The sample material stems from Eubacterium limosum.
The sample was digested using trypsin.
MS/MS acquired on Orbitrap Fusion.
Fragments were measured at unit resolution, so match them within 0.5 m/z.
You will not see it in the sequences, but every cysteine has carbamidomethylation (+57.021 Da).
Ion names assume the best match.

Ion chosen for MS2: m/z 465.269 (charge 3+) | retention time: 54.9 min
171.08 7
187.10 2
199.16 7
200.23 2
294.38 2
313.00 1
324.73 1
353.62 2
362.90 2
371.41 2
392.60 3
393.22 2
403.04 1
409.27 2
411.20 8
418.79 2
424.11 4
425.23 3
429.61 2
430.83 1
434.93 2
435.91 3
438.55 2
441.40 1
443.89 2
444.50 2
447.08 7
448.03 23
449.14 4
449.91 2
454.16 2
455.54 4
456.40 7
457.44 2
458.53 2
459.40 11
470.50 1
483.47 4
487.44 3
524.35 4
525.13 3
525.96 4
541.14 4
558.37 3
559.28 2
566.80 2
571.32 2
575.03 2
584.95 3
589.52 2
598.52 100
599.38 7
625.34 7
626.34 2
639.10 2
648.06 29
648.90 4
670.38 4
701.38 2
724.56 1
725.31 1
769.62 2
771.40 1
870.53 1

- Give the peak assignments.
  y3+ +YTK (411.20), y5+ +TI (625.34), y10++ (598.52), y11++ +V (648.06), b2+ +VV (199.16), b6+ (670.38), b8+ +VT (870.53), b8++ (435.91), y3-H2O+ (393.22), a2+ (171.08), precursor-H2O+++ (459.40), y5+ isotope (626.34)

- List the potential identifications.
  VVDKVEVTIYTK, almost certain